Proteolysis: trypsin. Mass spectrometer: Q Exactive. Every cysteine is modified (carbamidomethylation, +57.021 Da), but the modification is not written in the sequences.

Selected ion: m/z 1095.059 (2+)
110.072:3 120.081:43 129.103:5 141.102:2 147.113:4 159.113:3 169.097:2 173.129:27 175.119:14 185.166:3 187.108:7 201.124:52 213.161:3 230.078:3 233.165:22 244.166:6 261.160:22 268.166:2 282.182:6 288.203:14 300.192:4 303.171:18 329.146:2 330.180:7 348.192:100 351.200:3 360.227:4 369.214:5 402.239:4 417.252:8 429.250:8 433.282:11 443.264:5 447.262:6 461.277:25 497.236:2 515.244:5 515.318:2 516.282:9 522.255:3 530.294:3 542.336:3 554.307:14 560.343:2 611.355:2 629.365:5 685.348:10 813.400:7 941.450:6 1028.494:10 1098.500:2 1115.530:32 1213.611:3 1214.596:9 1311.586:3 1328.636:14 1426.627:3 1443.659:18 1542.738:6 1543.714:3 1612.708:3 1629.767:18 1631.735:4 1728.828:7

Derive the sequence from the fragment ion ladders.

The precursor is at m/z 1095.059, its charge is 2+, and its neutral mass is 2188.103 Da.

y-ion ladder, read starting at the C-terminus, from H2O plus a proton (19.018):
y1 175.119: +156.101 = R
y2 288.203: +113.084 = L/I
y3 417.252: +129.049 = E
y4 554.307: +137.055 = H
y5 685.348: +131.041 = M
y6 813.400: +128.052 = Q
y7 941.450: +128.050 = Q
y8 1028.494: +87.044 = S
y9 1115.530: +87.036 = S
y10 1214.596: +99.066 = V
y11 1328.636: +114.040 = N
y12 1443.659: +115.023 = D
y13 1542.738: +99.079 = V
y14 1629.767: +87.029 = S
y15 1728.828: +99.061 = V
From the last y ion to the intact peptide (MH+): 460.28 = a gap (residues unknown)

The b series goes from the N-terminus, and its starting value is a proton (1.007):
b2 201.124: +200.117 = a mass that would fit L/I + S, or T + V
b3 348.192: +147.068 = F
b4 461.277: +113.085 = L/I
b5 560.343: +99.066 = V

These singly charged ions give only part of the sequence: <200.117>FLVSVDNVSSQQMHELR. L is written for L/I.

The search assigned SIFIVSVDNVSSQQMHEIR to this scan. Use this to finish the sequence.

- SI: calculated 200.116, observed 200.117
Peptide mass: 2188.095 Da (calculated).

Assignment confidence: 0.99
Ions assigned: {"Imm-H": 110.072, "Imm-F": 120.081, "internal-VS-CO": 159.113, "internal-VS-H2O": 169.097, "a(2)+": 173.129, "y(1)+": 175.119, "internal-IV-CO": 185.166, "internal-VS": 187.108, "b(2)+": 201.124, "internal-IV": 213.161, "internal-DN": 230.078, "internal-IF-CO": 233.165, "internal-IF": 261.160, "internal-IVS-H2O": 282.182, "y(2)+": 288.203, "internal-IVS": 300.192, "internal-VDN": 329.146, "b(3)-H2O+": 330.180, "b(3)+": 348.192, "internal-FIV": 360.227, "y(3)+": 417.252, "a(4)+": 433.282, "b(4)-H2O+": 443.264, "internal-FIVS": 447.262, "b(4)+": 461.277, "b(5)-H2O+": 542.336, "y(4)+": 554.307, "b(5)+": 560.343, "b(6)-H2O+": 629.365, "y(5)+": 685.348, "y(6)+": 813.400, "y(7)+": 941.450, "y(8)+": 1028.494, "y(9)-NH3+": 1098.500, "y(9)+": 1115.530, "y(10)+": 1214.596, "y(11)+": 1328.636, "y(12)-NH3+": 1426.627, "y(12)+": 1443.659, "y(13)+": 1542.738, "y(14)+": 1629.767, "y(15)+": 1728.828}